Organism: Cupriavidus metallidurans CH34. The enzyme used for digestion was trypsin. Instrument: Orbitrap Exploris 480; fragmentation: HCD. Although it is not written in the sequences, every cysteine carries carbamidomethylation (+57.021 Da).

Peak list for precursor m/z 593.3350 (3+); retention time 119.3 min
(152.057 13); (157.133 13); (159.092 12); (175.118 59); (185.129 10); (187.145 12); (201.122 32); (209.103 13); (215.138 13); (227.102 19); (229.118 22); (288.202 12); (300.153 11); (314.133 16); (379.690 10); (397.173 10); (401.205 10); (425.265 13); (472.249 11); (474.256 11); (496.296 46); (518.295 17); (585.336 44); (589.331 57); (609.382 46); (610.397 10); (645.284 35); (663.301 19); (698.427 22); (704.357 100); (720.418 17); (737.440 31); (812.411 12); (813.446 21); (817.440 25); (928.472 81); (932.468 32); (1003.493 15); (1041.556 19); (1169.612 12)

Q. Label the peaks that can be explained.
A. 175.118 = y1, 288.202 = y2, 425.265 = y3, 496.296 = y4, 609.382 = y5, 737.440 = y6, 472.249 = b4, 585.336 = b5, 813.446 = b7, 928.472 = b8, 1041.556 = b9, 1169.612 = b10, 720.418 = y6-NH3, 157.133 = internal IA-CO, 185.129 = internal IA, 201.122 = internal SL, 209.103 = internal AH, 229.118 = internal LD

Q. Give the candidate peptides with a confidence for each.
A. RLDSLLDDLQIAHLR (prob. 99%)

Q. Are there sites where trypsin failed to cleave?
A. Missed sites: 1, after R1.

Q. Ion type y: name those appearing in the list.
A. y1, y2, y3, y4, y5 and y6.